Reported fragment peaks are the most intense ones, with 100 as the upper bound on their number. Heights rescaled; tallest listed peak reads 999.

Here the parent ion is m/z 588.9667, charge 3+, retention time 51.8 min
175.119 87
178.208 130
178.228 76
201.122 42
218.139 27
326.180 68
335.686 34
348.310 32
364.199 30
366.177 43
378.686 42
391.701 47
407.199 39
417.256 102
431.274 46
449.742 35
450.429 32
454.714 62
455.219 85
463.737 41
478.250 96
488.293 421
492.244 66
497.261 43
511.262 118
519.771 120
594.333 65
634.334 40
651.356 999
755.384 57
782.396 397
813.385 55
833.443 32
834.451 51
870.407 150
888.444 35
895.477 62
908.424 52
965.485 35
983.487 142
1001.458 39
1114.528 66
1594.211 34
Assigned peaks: 175.119 = y1 +R; 417.256 = y2 +K[GG]; 488.293 = y3 +A; 651.356 = y4 +Y; 326.180 = y4²⁺; 782.396 = y5 +M; 391.701 = y5²⁺; 895.477 = y6 +L; 366.177 = b3 +LDH; 755.384 = b5 +K[GG]F; 870.407 = b6 +D; 983.487 = b7 +L; 492.244 = b7²⁺; 1114.528 = b8 +M; 634.334 = y4-NH3; 965.485 = b7-H2O; 201.122 = a2
Interpretation: LDHK[GG]FDLMYAK[GG]R (90%)
Chemical formula: C78H121N23O22S | Precursor error: +0.3 ppm | Matched intensity: 66% | Cleavages seen: 8 of 11 | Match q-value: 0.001 | Observed mass: 1763.878 Da | Residues the ladder does not order: L1-H3, K4-F5

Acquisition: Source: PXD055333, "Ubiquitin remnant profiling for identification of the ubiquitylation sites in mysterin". The sample was taken from Homo sapiens. Sample details: strain: HEK293T; material: cells; genotype: mysterin RZ finger mutant (H4509A) overexpression; extract: K-ε-GG ubiquitin remnant peptide enrichment. Peptides were produced with trypsin as the protease. Spectra were recorded on Orbitrap Fusion Lumos using HCD fragmentation.